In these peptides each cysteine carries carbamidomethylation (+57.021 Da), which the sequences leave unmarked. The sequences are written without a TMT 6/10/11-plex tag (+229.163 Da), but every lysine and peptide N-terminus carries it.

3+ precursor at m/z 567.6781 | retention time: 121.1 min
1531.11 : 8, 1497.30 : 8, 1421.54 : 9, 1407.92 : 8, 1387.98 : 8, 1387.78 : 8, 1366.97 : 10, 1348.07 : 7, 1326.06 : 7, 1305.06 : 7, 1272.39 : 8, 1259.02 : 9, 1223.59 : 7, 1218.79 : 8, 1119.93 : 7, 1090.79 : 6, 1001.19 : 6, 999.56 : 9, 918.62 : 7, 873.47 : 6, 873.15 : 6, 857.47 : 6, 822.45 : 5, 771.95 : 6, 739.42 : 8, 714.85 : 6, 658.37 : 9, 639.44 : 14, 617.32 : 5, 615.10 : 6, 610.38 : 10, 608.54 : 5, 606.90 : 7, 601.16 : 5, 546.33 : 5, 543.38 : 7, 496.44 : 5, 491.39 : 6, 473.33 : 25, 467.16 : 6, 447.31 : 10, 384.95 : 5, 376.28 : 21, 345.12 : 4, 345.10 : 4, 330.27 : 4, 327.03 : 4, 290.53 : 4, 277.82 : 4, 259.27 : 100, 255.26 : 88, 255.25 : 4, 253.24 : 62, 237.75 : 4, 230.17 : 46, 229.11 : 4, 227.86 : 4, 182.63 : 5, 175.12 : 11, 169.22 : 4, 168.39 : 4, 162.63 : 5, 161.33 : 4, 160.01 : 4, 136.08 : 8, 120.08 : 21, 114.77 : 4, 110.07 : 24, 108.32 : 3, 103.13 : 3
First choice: KDLFEYAK (highly likely)
PTMs: only the fixed ones
Theoretical neutral mass: 1700.0117 Da
Error: +0.4 ppm
Share of listed intensity explained: 18%
Cleavages seen: 5 of 7
Protein match: Argininosuccinate synthase (MGAL_10B048083, A0A8B6HSX4)
Order not shown by the fragments: K1-D2, L3-F4
Labelled peaks: y1 = 376.28; y2 = 447.31; y3 = 610.38; y4 = 739.42; y6 = 999.56; b5 2+ = 546.33; imm F = 120.08; imm Y = 136.08; cleaved tag = 230.17

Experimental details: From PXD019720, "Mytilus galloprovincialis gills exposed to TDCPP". Sample species: Mytilus galloprovincialis. Protease used: trypsin. The mass spectrometer used for acquisition was LTQ Orbitrap Elite.